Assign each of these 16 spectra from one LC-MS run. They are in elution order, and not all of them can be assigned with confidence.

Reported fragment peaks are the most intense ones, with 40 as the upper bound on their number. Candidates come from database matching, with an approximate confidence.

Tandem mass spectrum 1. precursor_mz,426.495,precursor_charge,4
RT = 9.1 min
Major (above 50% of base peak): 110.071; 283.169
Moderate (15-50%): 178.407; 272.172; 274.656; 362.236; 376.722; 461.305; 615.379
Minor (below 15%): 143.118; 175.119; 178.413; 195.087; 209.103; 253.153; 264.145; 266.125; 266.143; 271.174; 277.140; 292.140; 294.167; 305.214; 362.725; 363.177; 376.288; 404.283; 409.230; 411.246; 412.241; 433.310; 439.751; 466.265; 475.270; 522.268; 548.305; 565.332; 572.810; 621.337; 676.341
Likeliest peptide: [TMTpro]-GVPGHAVVDHRPR via the M+2 peak
Conf.: probable
Modifications: a TMTpro tag on the N-terminus
Chemical formula: C68[13C]7H122N24[15N]2O19
Monoisotopic mass: 1699.9555 Da
Protein match: RNA-binding protein 26 (RBM26, Q5T8P6)
Organism: Homo sapiens
Observed mass: 1701.951 Da (M+2 peak)
Annotated peaks:
y1 175.119
y2 272.172
y4 565.332
y4^2 283.169
y7^2 439.751
y8^2 475.270
b1 362.236
b2 461.305
b4 615.379
b5^2 376.722
b6^2 412.241
y3-NH3 411.246
y4-NH3 548.305
y4-NH3^2 274.656
y8-H2O^2 466.265
a2 433.310
internal GH 195.087
internal HA 209.103
internal GHA 266.125
internal PGH 292.140
internal HR 294.167
internal PGHA 363.177
immonium H 110.071
cleaved tag 305.214

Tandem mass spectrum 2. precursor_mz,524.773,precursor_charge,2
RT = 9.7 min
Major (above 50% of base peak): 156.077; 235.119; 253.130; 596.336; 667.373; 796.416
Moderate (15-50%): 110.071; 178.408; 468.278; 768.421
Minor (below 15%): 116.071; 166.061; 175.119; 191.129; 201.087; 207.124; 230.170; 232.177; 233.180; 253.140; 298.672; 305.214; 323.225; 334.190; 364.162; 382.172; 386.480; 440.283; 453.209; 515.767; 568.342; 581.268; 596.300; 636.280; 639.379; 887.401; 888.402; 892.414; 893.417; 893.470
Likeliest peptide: [TMTpro]-YGAAEPH
Conf.: confident
Modifications: a TMTpro tag on the N-terminus
Chemical formula: C41[13C]7H70N10[15N]2O14
Monoisotopic mass: 1047.5310 Da
Observed mass: 1047.531 Da
Annotated peaks:
y1 156.077
y2 253.130
y3 382.172
y4 453.209
y6 581.268
b1 468.278
b3 596.336
b4 667.373
b5 796.416
b6 893.470
y2-H2O 235.119
y3-H2O 364.162
a1 440.283
a3 568.342
a4 639.379
a5 768.421
parent-H2O^2 515.767
internal AE 201.087
immonium H 110.071
cleaved tag 305.214

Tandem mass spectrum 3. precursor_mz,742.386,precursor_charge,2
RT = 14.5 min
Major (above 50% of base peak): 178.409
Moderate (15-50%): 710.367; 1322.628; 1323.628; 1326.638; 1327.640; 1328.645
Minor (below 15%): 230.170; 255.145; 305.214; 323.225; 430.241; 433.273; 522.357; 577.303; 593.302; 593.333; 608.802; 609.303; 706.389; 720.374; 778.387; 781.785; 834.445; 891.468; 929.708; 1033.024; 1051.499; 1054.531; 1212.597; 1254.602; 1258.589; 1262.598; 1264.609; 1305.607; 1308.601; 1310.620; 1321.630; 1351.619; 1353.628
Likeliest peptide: [TMTpro]-QC[Carbamidomethyl]LQGYTGPR
Conf.: probable
Modifications: a TMTpro tag on the N-terminus and carbamidomethylation on C2
Chemical formula: C57[13C]7H103N17[15N]2O19S
Monoisotopic mass: 1482.7574 Da
Protein match: Neurogenic locus notch homolog protein 1 (NOTCH1, P46531)
Organism: Homo sapiens
Observed mass: 1482.757 Da
Annotated peaks:
y4 430.241
y7 778.387
y9 1051.499
b1 433.273
b2 593.302
b3 706.389
b4 834.445
b5 891.468
b6 1054.531
b8 1212.597
y2-NH3 255.145
cleaved tag 305.214

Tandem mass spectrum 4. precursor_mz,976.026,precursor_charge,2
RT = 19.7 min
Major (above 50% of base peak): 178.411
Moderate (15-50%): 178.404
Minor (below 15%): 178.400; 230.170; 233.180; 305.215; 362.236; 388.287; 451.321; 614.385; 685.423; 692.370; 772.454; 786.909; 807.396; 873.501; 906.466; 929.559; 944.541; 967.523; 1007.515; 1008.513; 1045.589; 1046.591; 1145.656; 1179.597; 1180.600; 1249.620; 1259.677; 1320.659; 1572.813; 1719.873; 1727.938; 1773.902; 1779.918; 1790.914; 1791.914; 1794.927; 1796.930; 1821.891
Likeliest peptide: [TMTpro]-GW[Oxidation]QDVTATSAYK[TMTpro]
Conf.: likely
Observed mass: 1950.037 Da
Annotated peaks:
y1 451.321
y2 614.385
y3 685.423
y4 772.454
y5 873.501
y6 944.541
y7 1045.589
y9 1259.677
b1 362.236
b3 692.370
b4 807.396
b5 906.466
b6 1007.515
b8 1179.597
cleaved tag 305.215
b6 iso1 1008.513
y7 iso1 1046.591
b8 iso1 1180.600

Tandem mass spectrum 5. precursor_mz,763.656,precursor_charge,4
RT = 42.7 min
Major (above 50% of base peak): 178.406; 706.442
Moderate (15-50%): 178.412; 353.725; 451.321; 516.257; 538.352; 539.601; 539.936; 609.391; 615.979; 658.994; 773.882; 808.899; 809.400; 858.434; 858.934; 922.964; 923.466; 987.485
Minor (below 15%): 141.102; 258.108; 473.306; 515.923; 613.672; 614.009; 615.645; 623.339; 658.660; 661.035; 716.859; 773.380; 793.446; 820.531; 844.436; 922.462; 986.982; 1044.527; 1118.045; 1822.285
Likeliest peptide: [TMTpro]-PAPGFHHGDGPGNAVQEIM[Oxidation]IPASK[TMTpro]
Conf.: probable
Modifications: a TMTpro tag on the N-terminus, oxidation on M19 and a TMTpro tag on K24
Chemical formula: C123[13C]14H213N33[15N]4O39S
Monoisotopic mass: 3050.5893 Da
Protein match: Far upstream element-binding protein 1 (FUBP1, Q96AE4)
Organism: Homo sapiens
Observed mass: 3050.595 Da
Annotated peaks:
y1 451.321
y2 538.352
y3 609.391
y4 706.442
y4^2 353.725
b2 473.306
b13^2 773.380
b13^3 515.923
b14^2 808.899
b14^3 539.601
b15^2 858.434
b16^2 922.462
b17^2 986.982
b14^3 iso1 539.936
b16^2 iso1 922.964
b16^2 iso2 923.466

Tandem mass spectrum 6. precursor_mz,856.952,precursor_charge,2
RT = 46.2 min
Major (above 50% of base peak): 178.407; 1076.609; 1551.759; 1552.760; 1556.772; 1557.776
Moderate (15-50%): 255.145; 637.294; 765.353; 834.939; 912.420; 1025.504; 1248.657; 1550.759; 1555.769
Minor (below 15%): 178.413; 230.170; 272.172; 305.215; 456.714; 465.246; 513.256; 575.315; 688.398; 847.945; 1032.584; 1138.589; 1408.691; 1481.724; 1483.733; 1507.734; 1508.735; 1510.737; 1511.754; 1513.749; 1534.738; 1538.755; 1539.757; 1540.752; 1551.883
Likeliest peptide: [TMTpro]-C[Carbamidomethyl]GDGAFLLTTTPR
Conf.: confident
Modifications: a TMTpro tag on the N-terminus and carbamidomethylation on C1
Chemical formula: C68[13C]7H122N18[15N]2O23S
Monoisotopic mass: 1711.8888 Da
Protein match: Paraspeckle component 1 (PSPC1, Q8WXF1)
Organism: Homo sapiens
Observed mass: 1711.889 Da
Annotated peaks:
y2 272.172
y5 575.315
y6 688.398
y10 1076.609
y12 1248.657
b1 465.246
b3 637.294
b5 765.353
b6 912.420
b7 1025.504
b8 1138.589
y2-NH3 255.145
parent-H2O^2 847.945
cleaved tag 305.215

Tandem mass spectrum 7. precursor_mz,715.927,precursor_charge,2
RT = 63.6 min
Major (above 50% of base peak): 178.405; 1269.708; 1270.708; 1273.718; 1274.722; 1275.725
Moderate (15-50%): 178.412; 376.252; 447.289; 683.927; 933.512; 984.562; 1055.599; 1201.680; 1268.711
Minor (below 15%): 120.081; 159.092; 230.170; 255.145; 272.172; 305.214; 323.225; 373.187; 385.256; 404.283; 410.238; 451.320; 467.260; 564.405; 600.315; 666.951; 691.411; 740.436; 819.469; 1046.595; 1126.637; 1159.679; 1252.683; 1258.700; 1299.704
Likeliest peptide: [TMTpro]-AAPFQNILPR
Conf.: confident
Modifications: a TMTpro tag on the N-terminus
Chemical formula: C60[13C]7H108N16[15N]2O16
Monoisotopic mass: 1429.8366 Da
Observed mass: 1429.839 Da
Annotated peaks:
y2 272.172
y3 385.256
y6 740.436
y8 984.562
y9 1055.599
b1 376.252
b2 447.289
b4 691.411
b5 819.469
b6 933.512
b7 1046.595
b8 1159.679
y2-NH3 255.145
internal PFQ 373.187
internal PFQNI 600.315
immonium F 120.081
cleaved tag 305.214

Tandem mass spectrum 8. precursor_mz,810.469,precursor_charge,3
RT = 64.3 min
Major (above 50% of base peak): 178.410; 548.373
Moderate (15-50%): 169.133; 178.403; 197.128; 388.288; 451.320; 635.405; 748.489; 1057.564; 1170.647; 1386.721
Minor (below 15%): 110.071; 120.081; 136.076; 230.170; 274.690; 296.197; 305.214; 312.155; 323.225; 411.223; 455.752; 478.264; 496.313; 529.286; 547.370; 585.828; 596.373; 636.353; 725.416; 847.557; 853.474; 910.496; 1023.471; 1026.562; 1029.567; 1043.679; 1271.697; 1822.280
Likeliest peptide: K[TMTpro]YEQGFITDPVVLSPK[TMTpro]
Conf.: probable
Modifications: a TMTpro tag on K1 and a TMTpro tag on K16
Chemical formula: C101[13C]14H183N21[15N]4O31
Monoisotopic mass: 2428.3863 Da
Protein match: Inosine-5'-monophosphate dehydrogenase 2 (IMPDH2, P12268)
Organism: Homo sapiens
Observed mass: 2428.385 Da
Annotated peaks:
y1 451.320
y2 548.373
y2^2 274.690
y3 635.405
y4 748.489
y5 847.557
y7 1043.679
b2 596.373
b3 725.416
b4 853.474
b5 910.496
b5^2 455.752
b6 1057.564
b6^2 529.286
b7 1170.647
b7^2 585.828
b8 1271.697
b8^2 636.353
b9 1386.721
a6 1029.567
internal PV-CO 169.133
internal PV 197.128
internal PVV 296.197
internal DPV 312.155
internal DPVV 411.223
internal PVVLS 496.313
immonium F 120.081
immonium Y 136.076
cleaved tag 305.214

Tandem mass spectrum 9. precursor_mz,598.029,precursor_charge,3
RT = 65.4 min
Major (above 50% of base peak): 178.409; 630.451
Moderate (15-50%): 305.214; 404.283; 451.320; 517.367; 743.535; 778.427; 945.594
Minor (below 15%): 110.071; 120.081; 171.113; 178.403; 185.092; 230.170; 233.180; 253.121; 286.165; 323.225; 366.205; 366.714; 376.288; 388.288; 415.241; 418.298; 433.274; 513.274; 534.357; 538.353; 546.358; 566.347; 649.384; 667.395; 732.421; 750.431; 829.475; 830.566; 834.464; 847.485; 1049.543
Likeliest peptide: [TMTpro]-VLLISDPT[Dehydrated]TDK[TMTpro]
Conf.: likely
Other contenders: [TMTpro]-VLLISDPTT[Dehydrated]DK[TMTpro], unlikely
The peaks do not settle the modification site.
Protein match: Insulin-degrading enzyme (IDE, P14735)
Organism: Homo sapiens
Observed mass: 1791.065 Da
Annotated peaks (first sequence):
y1 451.320
y2 566.347
y3 667.395
y4 750.431
y5 847.485
y7 1049.543
b1 404.283
b2 517.367
b3 630.451
b4 743.535
b5 830.566
b6 945.594
y3-H2O 649.384
y4-H2O 732.421
y4-H2O^2 366.714
y5-H2O 829.475
y5-H2O^2 415.241
a1 376.288
internal T[Dehydrated]T 185.092
cleaved tag 305.214

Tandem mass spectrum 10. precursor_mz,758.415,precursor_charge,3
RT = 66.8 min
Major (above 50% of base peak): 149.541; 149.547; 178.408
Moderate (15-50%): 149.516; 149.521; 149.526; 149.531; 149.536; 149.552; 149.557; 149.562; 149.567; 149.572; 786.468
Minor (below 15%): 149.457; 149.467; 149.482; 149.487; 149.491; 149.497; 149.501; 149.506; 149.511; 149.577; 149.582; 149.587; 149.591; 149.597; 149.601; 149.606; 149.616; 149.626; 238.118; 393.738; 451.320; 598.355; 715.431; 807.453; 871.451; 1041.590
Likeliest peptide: [TMTpro]-PIAEAPSAFTLGSEM[Oxidation]K[TMTpro]
Conf.: probable
Modifications: a TMTpro tag on the N-terminus, oxidation on M15 and a TMTpro tag on K16
Chemical formula: C89[13C]14H167N19[15N]4O31S
Monoisotopic mass: 2272.2270 Da
Protein match: E3 SUMO-protein ligase RanBP2 (RANBP2, P49792)
Organism: Homo sapiens
Observed mass: 2272.223 Da
Annotated peaks:
y1 451.320
y2 598.355
y5 871.451
b4 715.431
b5 786.468
b8 1041.590
y5-CH4SO 807.453

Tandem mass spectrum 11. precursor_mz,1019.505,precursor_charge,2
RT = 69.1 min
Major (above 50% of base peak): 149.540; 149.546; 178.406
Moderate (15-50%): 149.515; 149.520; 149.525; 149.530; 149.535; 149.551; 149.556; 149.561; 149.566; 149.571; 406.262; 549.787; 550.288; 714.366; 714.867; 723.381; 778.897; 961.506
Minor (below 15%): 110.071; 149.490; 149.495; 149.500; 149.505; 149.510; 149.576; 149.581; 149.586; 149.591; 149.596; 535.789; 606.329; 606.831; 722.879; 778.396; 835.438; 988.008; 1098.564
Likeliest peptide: [TMTpro]-TPGTWNHITDQIGM[Oxidation]F
Conf.: likely
Observed mass: 2036.995 Da
Annotated peaks:
b1 406.262
b6 961.506
b7 1098.564
b7^2 549.787
b8^2 606.329
b10^2 714.366
b11^2 778.396
immonium H 110.071
b7^2 iso1 550.288
b8^2 iso1 606.831
b10^2 iso1 714.867

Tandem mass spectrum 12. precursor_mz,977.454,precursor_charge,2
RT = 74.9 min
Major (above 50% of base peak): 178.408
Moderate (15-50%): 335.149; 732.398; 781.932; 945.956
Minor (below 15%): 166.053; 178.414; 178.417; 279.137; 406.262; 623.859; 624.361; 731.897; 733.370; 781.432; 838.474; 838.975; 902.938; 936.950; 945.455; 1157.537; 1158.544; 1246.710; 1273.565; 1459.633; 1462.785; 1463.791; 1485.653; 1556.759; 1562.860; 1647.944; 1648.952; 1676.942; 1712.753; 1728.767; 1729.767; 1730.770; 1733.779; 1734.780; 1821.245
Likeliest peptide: [TMTpro]-TM[Oxidation]EDVLNFFSDC[Carbamidomethyl]R
Conf.: possible
Observed mass: 1952.893 Da
Annotated peaks:
y2 335.149
y9 1157.537
b1 406.262
b4-CH4SO 733.370
parent-CH4SO^2 945.455
y9 iso1 1158.544

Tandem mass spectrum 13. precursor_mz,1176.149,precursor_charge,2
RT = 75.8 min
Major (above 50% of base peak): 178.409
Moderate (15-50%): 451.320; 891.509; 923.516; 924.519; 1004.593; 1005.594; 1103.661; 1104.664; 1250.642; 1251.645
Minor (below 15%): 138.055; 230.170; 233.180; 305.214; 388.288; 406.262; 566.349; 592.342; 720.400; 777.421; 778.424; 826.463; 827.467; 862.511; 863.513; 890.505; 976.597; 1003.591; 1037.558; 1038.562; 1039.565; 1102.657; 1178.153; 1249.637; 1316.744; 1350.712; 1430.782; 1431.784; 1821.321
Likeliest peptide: [TMTpro]-TWQGLIVPDNPPYDK[TMTpro]
Conf.: confident
Modifications: a TMTpro tag on the N-terminus and a TMTpro tag on K15
Chemical formula: C97[13C]14H169N21[15N]4O30
Monoisotopic mass: 2350.2818 Da
Protein match: Ubiquitin-conjugating enzyme E2 L3 (UBE2L3, P68036)
Organism: Homo sapiens
Observed mass: 2350.283 Da
Annotated peaks:
y1 451.320
y2 566.349
y4 826.463
y5 923.516
y6 1037.558
y8 1249.637
b1 406.262
b2 592.342
b3 720.400
b4 777.421
b5 890.505
b6 1003.591
b7 1102.657
a5 862.511
cleaved tag 305.214

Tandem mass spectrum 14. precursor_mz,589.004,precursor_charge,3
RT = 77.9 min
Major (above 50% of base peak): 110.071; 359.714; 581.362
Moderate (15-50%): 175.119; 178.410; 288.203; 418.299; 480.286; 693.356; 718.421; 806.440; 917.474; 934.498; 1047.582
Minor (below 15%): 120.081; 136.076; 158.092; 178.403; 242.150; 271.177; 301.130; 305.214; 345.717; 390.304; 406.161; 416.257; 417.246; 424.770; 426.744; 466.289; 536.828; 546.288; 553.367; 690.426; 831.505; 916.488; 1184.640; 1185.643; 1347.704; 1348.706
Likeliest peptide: [TMTpro]-IYHLQLFEELR
Conf.: confident
Modifications: a TMTpro tag on the N-terminus
Chemical formula: C77[13C]7H130N18[15N]2O21
Monoisotopic mass: 1763.9895 Da
Protein match: Pyruvate kinase PKM (PKM, P14618)
Organism: Homo sapiens
Observed mass: 1763.990 Da
Annotated peaks:
y1 175.119
y2 288.203
y3 417.246
y4 546.288
y5 693.356
y6 806.440
y7 934.498
y8 1047.582
y9 1184.640
y10 1347.704
b1 418.299
b2 581.362
b3 718.421
b3^2 359.714
b4 831.505
b4^2 416.257
b5^2 480.286
b6^2 536.828
y1-NH3 158.092
y2-NH3 271.177
y7-H2O 916.488
y7-NH3 917.474
a1 390.304
a2 553.367
a3 690.426
internal LQ 242.150
internal YH 301.130
internal FEE 406.161
immonium H 110.071
immonium F 120.081
immonium Y 136.076
cleaved tag 305.214
y9 iso1 1185.643
y10 iso1 1348.706

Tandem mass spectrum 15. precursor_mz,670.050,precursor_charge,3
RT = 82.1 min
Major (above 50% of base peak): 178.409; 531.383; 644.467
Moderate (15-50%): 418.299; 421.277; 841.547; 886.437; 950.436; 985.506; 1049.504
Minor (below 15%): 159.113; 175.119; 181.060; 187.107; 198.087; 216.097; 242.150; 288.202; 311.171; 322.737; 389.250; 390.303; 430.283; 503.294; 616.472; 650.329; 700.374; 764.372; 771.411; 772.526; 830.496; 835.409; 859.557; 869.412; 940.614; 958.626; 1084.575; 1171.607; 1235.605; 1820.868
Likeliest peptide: [TMTpro]-LLLQSVVDANM[Oxidation]NTLR via the M+1 peak
Conf.: confident
Modifications: a TMTpro tag on the N-terminus and oxidation on M11
Chemical formula: C80[13C]7H152N22[15N]2O27S
Monoisotopic mass: 2006.1155 Da
Protein match: Beta-mannosidase (MANBA, O00462)
Organism: Homo sapiens
Observed mass: 2007.128 Da (M+1 peak)
Annotated peaks:
y1 175.119
y2 288.202
y3 389.250
y4 503.294
y5 650.329
y6 764.372
y7 835.409
y8 950.436
y9 1049.504
y11 1235.605
b1 418.299
b2 531.383
b3 644.467
b4 772.526
b5 859.557
b6 958.626
y6-CH4SO 700.374
y7-CH4SO 771.411
y8-CH4SO 886.437
y9-CH4SO 985.506
y10-CH4SO 1084.575
y11-CH4SO 1171.607
b5-H2O 841.547
b6-H2O 940.614
a1 390.303
a3 616.472
internal SV-CO 159.113
internal SV 187.107
internal QS-H2O 198.087
internal QS 216.097
internal LQ 242.150

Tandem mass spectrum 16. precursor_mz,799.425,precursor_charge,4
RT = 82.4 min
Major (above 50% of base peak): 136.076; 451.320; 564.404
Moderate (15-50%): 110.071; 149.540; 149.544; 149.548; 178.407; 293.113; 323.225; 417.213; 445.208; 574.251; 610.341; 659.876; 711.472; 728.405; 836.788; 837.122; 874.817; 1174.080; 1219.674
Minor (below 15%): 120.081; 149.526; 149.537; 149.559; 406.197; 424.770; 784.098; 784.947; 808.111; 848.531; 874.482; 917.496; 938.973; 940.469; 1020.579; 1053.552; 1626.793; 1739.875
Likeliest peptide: [TMTpro]-QGLYELSASN[Ammonia-loss]FELHVAQGDHFIK[TMTpro]
Conf.: unlikely
Other contenders: [TMTpro]-Q[Ammonia-loss]GLYELSASNFELHVAQGDHFIK[TMTpro], unlikely
The peaks do not settle the modification site.
Observed mass: 3193.671 Da
Annotated peaks (first sequence):
y1 451.320
y2 564.404
y3 711.472
y4 848.531
y4^2 424.770
y6 1020.579
y8 1219.674
y8^2 610.341
y9^2 659.876
y10^2 728.405
y11^2 784.947
b12 1626.793
b13 1739.875
b14^2 938.973
b19^2 1174.080
internal YE 293.113
internal LYE 406.197
immonium H 110.071
immonium F 120.081
immonium Y 136.076

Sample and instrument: Taxon: Homo sapiens. Sample details: strain: HCT116; material: cell lysate; extract: soluble fraction after 48-58 °C heat gradient; multiplexed treatments: water control, O-acetyl-ADP-ribose, ADP-ribose, nicotinamide, NAD, AMP (1 mM each). The proteins had been digested by trypsin. The instrument was Orbitrap Fusion Lumos, and the fragmentation method was HCD.